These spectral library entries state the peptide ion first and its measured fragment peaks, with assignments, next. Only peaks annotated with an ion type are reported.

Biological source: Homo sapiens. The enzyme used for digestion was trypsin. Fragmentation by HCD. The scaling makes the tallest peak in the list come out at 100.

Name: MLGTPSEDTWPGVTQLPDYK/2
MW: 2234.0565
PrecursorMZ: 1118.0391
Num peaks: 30
159.077 6 internal-GT
217.138 34 a2
245.133 29 b2
254.151 7 internal-PGV
296.125 6 internal-PSE-H2O
302.155 18 b3
310.177 33 y2
314.135 6 internal-PSE
375.207 7 a4
385.192 11 b4-H2O
403.203 19 b4
429.163 31 internal-PSED
483.258 8 internal-PGVTQ
504.250 6 y4-H2O
522.258 100 y4
530.211 12 internal-PSEDT
596.344 25 internal-PGVTQL
635.342 21 y5
716.290 20 internal-PSEDTW
763.403 9 y6
864.450 37 y7
914.393 7 b9-H2O
916.945 24 y16++
1020.542 10 y9
1100.469 20 b10-H2O
1109.526 7 parent-NH3++
1303.670 22 y11
1404.722 13 y12
1519.748 13 y13
1832.879 28 y16
Certainty: 99%

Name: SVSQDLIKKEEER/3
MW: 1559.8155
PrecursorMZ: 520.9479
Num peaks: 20
101.072 4 Imm-Q
159.113 95 a2
175.119 6 y1
187.108 22 b2
216.098 5 internal-SQ
304.162 8 y2
331.125 8 internal-SQD
444.210 5 internal-SQDL
458.913 4 y11+++
514.946 4 parent-H2O+++
522.807 5 y8++
562.245 3 y4
580.321 9 y9++
635.838 4 y10-NH3++
644.350 6 y10++
678.859 3 y11-H2O++
687.866 100 y11++
690.341 7 y5
818.438 9 y6
931.523 4 y7
Certainty: 99%

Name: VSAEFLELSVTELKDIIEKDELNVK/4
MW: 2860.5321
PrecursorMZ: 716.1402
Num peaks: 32
102.055 27 Imm-E
120.081 90 Imm-F
129.102 40 y1-H2O
131.081 27 internal-SA-CO
159.076 42 internal-SA
159.112 78 a2
169.097 46 b2-H2O
173.092 28 internal-AE-CO
187.107 61 b2
201.087 53 internal-AE
215.138 21 internal-LE-CO
233.163 41 internal-FL-CO
240.133 34 b3-H2O
243.134 35 internal-LE
261.159 26 internal-FL
277.118 21 internal-EF
288.117 31 internal-SAE
348.154 34 internal-AEF
435.187 16 internal-SAEF
722.401 11 y12++
776.767 21 y20+++
778.943 12 y13++
779.444 18 y13++ M+1
825.784 11 y21+++
845.472 17 y7
893.992 46 y15++
974.509 24 y8
987.044 100 y17++
1043.587 74 y18++
1087.581 22 y9
1108.105 84 y19++
1164.632 28 y20++
Certainty: 99%